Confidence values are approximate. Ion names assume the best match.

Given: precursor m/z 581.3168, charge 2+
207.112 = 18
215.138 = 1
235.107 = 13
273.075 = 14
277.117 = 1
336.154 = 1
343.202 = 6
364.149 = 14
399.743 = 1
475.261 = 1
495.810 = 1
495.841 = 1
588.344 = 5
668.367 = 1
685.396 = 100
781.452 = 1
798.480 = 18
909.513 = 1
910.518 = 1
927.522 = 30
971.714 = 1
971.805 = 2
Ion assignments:
475.261 y4
588.344 y5 +L
685.396 y6 +P
343.202 y6²⁺
798.480 y7 +L
399.743 y7²⁺
927.522 y8 +E
235.107 b2 +SF
364.149 b3 +E
668.367 y6-NH3
781.452 y7-NH3
909.513 y8-H2O
207.112 a2
336.154 a3
277.117 int. FE
910.518 y8-H2O+i
Interpretation: SFELPLNSVR
Confidence: firm, 99%
Next best: none found
Elemental formula: C52H84N14O16 | Precursor error: +0.1 ppm | Explained intensity: 91% | Bond coverage: 5 of 9 | Protein match: Glycogen [starch] synthase (SS50377_16125, V6LTE3) | Protein positions: 75-84 | Organism: Spironucleus salmonicida | Order not shown by the fragments: S1-F2, N7-R10

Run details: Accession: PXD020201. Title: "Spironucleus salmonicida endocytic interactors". Species: Spironucleus salmonicida. The sample: extract: native anti-HA co-immunoprecipitation eluate. Enzyme used for proteolysis: trypsin. Spectra were acquired on Orbitrap Fusion Lumos.